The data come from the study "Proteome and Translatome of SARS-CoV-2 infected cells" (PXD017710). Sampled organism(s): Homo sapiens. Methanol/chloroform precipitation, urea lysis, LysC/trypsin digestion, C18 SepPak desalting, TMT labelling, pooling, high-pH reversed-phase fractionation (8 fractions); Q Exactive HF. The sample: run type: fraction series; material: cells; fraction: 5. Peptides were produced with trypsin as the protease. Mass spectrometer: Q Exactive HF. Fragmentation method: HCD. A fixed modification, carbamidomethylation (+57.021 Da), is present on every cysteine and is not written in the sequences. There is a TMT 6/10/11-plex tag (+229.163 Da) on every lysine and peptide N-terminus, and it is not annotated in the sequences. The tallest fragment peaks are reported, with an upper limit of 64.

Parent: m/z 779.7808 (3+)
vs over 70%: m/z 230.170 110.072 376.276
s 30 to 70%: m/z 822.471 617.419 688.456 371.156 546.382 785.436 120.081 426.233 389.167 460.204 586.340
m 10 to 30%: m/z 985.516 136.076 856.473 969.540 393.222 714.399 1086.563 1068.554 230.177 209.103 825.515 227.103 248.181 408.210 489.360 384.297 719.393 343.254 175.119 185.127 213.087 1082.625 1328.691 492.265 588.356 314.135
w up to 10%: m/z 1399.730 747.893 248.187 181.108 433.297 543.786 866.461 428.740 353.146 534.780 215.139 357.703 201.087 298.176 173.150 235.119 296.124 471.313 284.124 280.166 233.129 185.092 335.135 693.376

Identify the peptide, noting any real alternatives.
LQDQAAETIEALHAAGLK, high

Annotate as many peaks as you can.
110.072,imm H
181.108,internal HA-CO
185.127,internal AL
201.087,internal AE
209.103,internal HA
215.139,internal TI
230.170,intact tag
343.254,b(1)
376.276,y(1)
393.222,internal ALHA
471.313,b(2)
489.360,y(2)
546.382,y(3)
586.340,b(3)
617.419,y(4)
688.456,y(5)
714.399,b(4)
785.436,b(5)
825.515,y(6)
856.473,b(6)
985.516,b(7)
1068.554,b(8)-H2O
1086.563,b(8)
1328.691,b(10)
1399.730,b(11)

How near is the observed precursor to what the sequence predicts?
The m/z should be 779.7775 in theory, so the error is +4.3 ppm.

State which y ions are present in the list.
y1, y2, y3, y4, y5 and y6.

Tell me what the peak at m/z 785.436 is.
Identity of m/z 785.436: b(5) - the first 5 residues (LQDQA), charge 1+.